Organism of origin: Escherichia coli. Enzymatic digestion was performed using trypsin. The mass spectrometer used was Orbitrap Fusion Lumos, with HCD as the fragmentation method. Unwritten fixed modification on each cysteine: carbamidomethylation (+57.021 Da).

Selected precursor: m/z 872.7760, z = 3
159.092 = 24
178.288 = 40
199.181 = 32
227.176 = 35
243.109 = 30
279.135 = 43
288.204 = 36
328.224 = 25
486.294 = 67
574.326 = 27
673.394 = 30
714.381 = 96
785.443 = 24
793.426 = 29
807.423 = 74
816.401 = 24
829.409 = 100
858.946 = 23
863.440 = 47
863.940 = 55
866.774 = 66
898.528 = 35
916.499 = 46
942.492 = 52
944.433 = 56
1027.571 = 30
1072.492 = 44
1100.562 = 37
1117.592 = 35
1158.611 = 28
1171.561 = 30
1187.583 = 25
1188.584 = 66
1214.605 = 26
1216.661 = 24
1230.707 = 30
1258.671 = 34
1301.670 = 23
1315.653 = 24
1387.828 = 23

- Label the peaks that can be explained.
  m/z 288.204: y2
m/z 714.381: y6
m/z 829.409: y7
m/z 942.492: y8
m/z 1100.562: y10
m/z 1214.605: y11
m/z 1315.653: y12
m/z 785.443: b7
m/z 898.528: b8
m/z 1027.571: b9
m/z 1158.611: b10
m/z 1301.670: b11
m/z 866.774: p-H2O+++

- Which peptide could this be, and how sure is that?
  TDLDKLVIEME(+14.02)TNGTIDPEEAIR [very likely]